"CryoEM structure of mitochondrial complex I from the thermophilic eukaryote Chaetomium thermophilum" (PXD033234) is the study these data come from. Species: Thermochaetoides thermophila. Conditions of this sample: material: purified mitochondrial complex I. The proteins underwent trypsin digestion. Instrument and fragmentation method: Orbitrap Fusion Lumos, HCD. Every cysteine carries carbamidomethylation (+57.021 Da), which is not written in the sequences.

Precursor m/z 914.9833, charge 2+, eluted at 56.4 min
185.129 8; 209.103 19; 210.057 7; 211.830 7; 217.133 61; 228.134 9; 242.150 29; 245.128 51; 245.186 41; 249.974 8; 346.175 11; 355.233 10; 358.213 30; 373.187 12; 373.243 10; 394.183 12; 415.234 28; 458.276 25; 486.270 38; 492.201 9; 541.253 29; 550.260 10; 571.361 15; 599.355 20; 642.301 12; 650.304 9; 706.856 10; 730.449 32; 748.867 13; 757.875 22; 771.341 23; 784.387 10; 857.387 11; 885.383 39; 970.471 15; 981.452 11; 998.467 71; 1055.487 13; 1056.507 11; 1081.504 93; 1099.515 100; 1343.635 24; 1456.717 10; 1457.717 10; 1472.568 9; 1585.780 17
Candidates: {"AHANFTENLTPFLGALL": "99%"}
PTMs: none
Elemental formula: C85H129N21O24
Precursor error: +0.1 ppm
Explained intensity: 83%
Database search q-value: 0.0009
Source protein: Glutathione S-transferase-like protein (CTHT_0066360, G0SGH6)
Precursor neutral mass: 1827.952 Da
Peptide ends: one end was not made by the enzyme
Fragment ions: y2+ (245.19); y4+ (373.24); y7+ (730.45); b2+ (209.10); b4+ (394.18); b5+ (541.25); b6+ (642.30); b7+ (771.34); b8+ (885.38); b9+ (998.47); b10+ (1099.52); b10++ (550.26); b12+ (1343.64); b13+ (1456.72); y4-H2O+ (355.23); b10-H2O+ (1081.50); b14-NH3++ (748.87); b15-NH3++ (784.39); a8+ (857.39); a9+ (970.47); internal-AL (185.13); internal-PF-CO (217.13); internal-NL (228.13); internal-LGA (242.15); internal-PF (245.13); internal-TPF (346.18); internal-PFL (358.21); internal-PFLG (415.23); internal-PFLGA (486.27); internal-PFLGAL (599.36); b13+ iso1 (1457.72)